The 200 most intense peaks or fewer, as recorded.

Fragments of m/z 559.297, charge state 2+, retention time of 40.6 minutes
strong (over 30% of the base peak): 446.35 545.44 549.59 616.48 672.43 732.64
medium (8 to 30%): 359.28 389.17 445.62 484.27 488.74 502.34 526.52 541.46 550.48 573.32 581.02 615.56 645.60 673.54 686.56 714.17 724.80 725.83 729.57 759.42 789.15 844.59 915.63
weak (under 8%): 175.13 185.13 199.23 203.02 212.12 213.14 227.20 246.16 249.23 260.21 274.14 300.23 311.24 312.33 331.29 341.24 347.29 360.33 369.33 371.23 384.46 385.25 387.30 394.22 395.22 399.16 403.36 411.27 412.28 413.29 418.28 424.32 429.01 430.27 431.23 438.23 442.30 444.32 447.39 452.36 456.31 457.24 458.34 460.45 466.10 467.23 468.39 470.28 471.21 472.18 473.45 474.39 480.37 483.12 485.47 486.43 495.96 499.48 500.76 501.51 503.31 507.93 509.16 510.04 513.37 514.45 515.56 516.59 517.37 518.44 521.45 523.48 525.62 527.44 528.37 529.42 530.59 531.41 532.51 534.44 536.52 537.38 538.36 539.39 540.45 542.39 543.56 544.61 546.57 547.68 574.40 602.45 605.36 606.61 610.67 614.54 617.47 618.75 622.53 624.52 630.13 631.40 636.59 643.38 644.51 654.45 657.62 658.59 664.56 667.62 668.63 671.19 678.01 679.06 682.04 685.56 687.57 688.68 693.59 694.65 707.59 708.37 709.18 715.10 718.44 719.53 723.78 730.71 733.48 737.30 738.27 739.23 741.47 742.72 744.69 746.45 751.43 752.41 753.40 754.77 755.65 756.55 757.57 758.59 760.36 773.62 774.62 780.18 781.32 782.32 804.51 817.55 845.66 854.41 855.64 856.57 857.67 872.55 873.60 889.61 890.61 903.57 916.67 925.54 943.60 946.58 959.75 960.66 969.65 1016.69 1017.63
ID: SDADLAVSLAR
Conf.: secure, 99%
Lower-ranked matches: nothing close
PTMs: none; Chemical formula: C46H80N14O18; Share of listed intensity explained: 35%; Backbone bonds with an ion: 9 of 10; Residues the ladder does not order: S1-D2
Fragment assignments:
b2-H2O 185.13
b3 274.14
y3 359.28
y3 M+1 360.33
b4-H2O 371.23
b4 389.17
y4 446.35
y4 M+1 447.39
b5-H2O 484.27
b5-H2O M+1 485.47
b5 502.34
b5 M+1 503.31
y5 545.44
y5 M+1 546.57
b6 573.32
b6 M+1 574.40
y6 616.48
y6 M+1 617.47
b7-H2O 654.45
b7 672.43
b7 M+1 673.54
y7 729.57
y7 M+1 730.71
b8-H2O 741.47
b8 759.42
b8 M+1 760.36
y8 844.59
y8 M+1 845.66
b9 872.55
b9 M+1 873.60
y9 915.63
y9 M+1 916.67
b10 943.60

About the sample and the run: Metaproteomics of a methanogenic limonene-degrading enrichment culture containing Methanosaeta and the Omnitrophica (OP3) epibiont Candidatus Velamenicoccus archaeovorus, to study its predatory metabolism. Two replicate cultures were split by differential centrifugation into three cell fractions (10kS cells, 100S aggregates, 100S cells), each separated by SDS-PAGE into 10 gel slices. Sample conditions: run type: fraction series; organism: Methanosaeta and Candidatus Velamenicoccus archaeovorus (enrichment culture); material: cells; medium: methanogenic medium with limonene as carbon source; fraction: gel slice 10. For digestion, trypsin was used. MS/MS on LTQ Orbitrap Velos, fragmentation by CID. Low-resolution MS/MS; allow 0.5 m/z on fragment masses.